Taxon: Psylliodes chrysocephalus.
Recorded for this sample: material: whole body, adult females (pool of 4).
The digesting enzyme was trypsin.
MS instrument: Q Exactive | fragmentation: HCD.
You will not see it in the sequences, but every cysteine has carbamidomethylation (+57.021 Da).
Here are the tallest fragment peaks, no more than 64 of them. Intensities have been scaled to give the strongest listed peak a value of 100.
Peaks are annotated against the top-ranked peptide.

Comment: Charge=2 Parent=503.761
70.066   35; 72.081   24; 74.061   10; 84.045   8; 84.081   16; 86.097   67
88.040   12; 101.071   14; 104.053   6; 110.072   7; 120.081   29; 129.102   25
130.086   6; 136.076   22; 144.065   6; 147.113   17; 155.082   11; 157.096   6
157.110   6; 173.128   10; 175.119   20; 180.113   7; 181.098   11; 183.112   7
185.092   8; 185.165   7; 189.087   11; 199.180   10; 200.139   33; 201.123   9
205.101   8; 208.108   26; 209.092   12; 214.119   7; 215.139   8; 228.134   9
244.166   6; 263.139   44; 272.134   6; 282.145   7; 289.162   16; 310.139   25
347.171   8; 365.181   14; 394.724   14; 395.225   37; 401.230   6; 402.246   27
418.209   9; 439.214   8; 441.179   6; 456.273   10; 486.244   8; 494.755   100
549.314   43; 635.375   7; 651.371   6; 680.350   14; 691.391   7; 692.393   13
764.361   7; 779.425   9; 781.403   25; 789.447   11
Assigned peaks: 175.119 = y1 +R, 289.162 = y2 +N, 402.246 = y3 +L, 549.314 = y4 +F, 680.350 = y5 +M, 781.403 = y6 +T, 157.110 = y1-H2O, 272.134 = y2-NH3, 208.108 = b2-H2O, 209.092 = b2-NH3, 310.139 = b3-NH3, 441.179 = b4-NH3, 101.071 = a1, 494.755 = p-H2O(2+), 200.139 = internal LN-CO, 228.134 = internal LN, 70.066 = immonium P, 74.061 = immonium T, 84.045 = immonium Q-NH3, 86.097 = immonium L/I, 104.053 = immonium M, 120.081 = immonium F
Top hit: QPTMFLNR
Reliability: 0.99
Could also be: none
Mods: none
Formula: C44H71N13O12S
Intensity explained: 52%
Bonds covered: 6 of 7
Source protein: Small ribosomal subunit protein uS17 (PSYICH_LOCUS15155, A0A9P0DEX2)
Position in protein: 12-19
Protein's organism: Psylliodes chrysocephalus
Neutral mass: 1005.507 Da
Residues whose order the peaks leave open: Q1-P2